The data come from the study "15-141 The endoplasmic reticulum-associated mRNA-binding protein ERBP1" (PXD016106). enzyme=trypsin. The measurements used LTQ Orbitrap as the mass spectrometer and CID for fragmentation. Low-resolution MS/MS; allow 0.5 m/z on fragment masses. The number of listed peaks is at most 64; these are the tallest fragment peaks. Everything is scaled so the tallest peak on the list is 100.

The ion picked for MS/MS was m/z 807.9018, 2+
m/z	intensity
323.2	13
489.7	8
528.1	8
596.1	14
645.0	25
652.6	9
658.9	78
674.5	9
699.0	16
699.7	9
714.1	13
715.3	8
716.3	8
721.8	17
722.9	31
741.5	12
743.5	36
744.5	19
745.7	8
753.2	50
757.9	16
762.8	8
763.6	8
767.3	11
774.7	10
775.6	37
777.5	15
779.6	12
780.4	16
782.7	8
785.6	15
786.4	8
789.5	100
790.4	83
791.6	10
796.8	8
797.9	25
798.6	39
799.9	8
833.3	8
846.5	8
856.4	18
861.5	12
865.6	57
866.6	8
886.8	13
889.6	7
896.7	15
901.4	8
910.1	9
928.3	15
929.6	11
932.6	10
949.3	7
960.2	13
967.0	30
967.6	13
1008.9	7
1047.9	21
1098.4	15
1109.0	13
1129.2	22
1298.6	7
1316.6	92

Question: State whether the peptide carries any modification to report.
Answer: None to report.

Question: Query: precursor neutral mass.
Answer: M = (m/z − 1.00728) × 2 = 1613.789 Da.

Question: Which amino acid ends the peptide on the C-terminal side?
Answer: The residue is lysine (K).

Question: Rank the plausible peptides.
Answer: {"GLQPGDDAAATETLQK": "99%"}

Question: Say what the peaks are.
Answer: 658.9 is y13++, 722.9 is y14++, 779.6 is y15++, 798.6 is precursor-H2O++, 861.5 is y8, 932.6 is y9, 1298.6 is y13-H2O, 1316.6 is y13

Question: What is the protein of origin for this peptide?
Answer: Uncharacterized protein (Tb11.01.2610, Q383J5), residues 390 to 405.

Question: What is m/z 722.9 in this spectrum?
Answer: Identity of m/z 722.9: y14++ - the last 14 residues (QPGDDAAATETLQK), charge 2+.

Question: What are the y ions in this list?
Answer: y8, y9, y13, y14 and y15.